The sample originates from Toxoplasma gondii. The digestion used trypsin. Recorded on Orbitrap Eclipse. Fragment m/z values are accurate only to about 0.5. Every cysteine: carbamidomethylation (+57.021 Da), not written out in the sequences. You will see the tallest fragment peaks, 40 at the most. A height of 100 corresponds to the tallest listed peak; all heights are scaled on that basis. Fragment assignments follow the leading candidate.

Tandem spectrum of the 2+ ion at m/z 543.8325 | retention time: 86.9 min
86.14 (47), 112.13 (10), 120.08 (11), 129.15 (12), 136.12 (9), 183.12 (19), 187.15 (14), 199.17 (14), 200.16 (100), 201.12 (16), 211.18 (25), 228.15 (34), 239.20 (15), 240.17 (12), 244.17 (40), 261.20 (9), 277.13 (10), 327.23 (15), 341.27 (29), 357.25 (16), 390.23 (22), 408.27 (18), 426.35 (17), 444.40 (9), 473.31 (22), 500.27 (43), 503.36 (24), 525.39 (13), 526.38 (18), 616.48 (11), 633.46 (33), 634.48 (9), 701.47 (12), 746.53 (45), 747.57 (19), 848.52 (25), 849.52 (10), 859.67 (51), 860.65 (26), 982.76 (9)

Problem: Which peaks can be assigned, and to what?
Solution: immonium L/I 86.14; immonium F 120.08; y1-H2O 129.15; a2 200.16; b2-NH3 211.18; b2 228.15; y2 244.17; b3 341.27; y3 357.25; a4 426.35; y5 633.46; y5 M+1 634.48; y6 746.53; y6 M+1 747.57; y7 859.67; y7 M+1 860.65

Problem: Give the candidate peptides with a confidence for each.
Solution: NLLIFELPK
Reliability: 99%
Runners-up: n/a

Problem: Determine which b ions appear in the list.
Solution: b2 and b3.

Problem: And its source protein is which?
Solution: DNA-directed RNA polymerase subunit beta (rpoB, Q9MTD3), residues 99 to 107.

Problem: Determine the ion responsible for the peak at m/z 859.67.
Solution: At m/z 859.67: y7, corresponding to the last 7 residues (LIFELPK), charge 1+.

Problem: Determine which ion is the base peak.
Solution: The peak at m/z 200.16 belongs to a2, i.e. the first 2 residues (NL), charge 1+, minus CO.